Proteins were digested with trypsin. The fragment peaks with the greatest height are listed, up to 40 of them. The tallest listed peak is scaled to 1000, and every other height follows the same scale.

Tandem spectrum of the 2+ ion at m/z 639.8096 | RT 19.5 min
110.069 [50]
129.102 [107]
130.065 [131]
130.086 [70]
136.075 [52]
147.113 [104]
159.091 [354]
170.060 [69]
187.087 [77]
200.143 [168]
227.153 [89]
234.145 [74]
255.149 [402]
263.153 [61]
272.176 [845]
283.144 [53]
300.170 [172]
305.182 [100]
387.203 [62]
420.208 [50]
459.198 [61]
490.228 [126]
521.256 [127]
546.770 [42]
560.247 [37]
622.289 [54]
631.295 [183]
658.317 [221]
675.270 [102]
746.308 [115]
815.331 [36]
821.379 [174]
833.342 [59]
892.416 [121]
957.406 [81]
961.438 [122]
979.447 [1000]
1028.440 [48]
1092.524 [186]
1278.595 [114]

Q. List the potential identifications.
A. WLSAYHTDASK (confidence 99%)

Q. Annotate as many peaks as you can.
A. 110.069 (H immonium) | 129.102 (y1-H2O) | 130.086 (y1-NH3) | 136.075 (Y immonium) | 147.113 (y1) | 159.091 (W immonium) | 234.145 (y2) | 272.176 (a2) | 300.170 (b2) | 305.182 (y3) | 387.203 (b3) | 420.208 (y4) | 459.198 (internal SAYH) | 490.228 (y9^2+) | 521.256 (y5) | 546.770 (y10^2+) | 631.295 (p-NH3^2+) | 658.317 (y6) | 821.379 (y7) | 892.416 (y8) | 961.438 (y9-H2O) | 979.447 (y9) | 1092.524 (y10)

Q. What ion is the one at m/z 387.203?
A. You are looking at b3 at m/z 387.203, which corresponds to the first 3 residues (WLS), charge 1+.